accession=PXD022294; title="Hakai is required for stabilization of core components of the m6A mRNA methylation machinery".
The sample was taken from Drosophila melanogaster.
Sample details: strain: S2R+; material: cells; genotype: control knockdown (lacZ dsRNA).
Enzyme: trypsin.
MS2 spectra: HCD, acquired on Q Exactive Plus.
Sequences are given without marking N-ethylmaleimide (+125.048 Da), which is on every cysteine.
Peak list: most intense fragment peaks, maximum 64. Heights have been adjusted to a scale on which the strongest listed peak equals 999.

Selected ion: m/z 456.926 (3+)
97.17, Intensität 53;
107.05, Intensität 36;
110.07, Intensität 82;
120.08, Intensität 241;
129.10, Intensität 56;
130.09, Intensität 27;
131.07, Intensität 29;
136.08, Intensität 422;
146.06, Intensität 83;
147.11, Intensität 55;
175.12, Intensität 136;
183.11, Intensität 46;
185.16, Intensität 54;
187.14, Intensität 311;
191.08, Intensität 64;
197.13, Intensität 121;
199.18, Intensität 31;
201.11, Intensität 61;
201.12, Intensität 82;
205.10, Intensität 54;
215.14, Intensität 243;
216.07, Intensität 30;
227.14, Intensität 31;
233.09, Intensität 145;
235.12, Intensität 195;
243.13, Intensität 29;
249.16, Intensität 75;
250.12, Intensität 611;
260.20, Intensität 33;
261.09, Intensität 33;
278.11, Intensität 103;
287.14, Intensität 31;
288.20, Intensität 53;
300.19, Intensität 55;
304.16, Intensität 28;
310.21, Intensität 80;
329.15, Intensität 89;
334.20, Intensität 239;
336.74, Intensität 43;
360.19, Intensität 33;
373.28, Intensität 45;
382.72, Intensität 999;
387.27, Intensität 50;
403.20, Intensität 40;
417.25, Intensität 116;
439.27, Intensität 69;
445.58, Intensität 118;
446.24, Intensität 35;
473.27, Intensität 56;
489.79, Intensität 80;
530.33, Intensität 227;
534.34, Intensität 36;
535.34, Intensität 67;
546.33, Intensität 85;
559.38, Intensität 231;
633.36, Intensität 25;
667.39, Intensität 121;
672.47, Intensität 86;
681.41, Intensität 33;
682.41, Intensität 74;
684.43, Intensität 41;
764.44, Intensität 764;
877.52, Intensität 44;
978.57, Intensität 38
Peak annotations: {"175.12": "y1 +R", "304.16": "y2 +E", "417.25": "y3 +L", "530.33": "y4 +I", "667.39": "y5 +H", "334.20": "y5(2+)", "764.44": "y6 +P", "382.72": "y6(2+)", "877.52": "y7 +I", "439.27": "y7(2+)", "978.57": "y8 +T", "489.79": "y8(2+)", "546.33": "y9(2+) +I", "278.11": "b2 +NY", "287.14": "y2-NH3", "261.09": "b2-NH3", "250.12": "a2", "187.14": "int(IT-CO)", "197.13": "int(IT-H2O)", "215.14": "int(IT)", "235.12": "int(PH)", "243.13": "int(LE)", "110.07": "imm. H", "136.08": "imm. Y"}
Possible identities: {"NYITIPHILER": 0.99}
PTMs: none
Chemical formula: C63H101N17O17
Monoisotopic mass: 1367.7561 Da
Source protein: Chromosome associated protein G, isoform F (Cap-G, A1Z987)
Organism: Drosophila melanogaster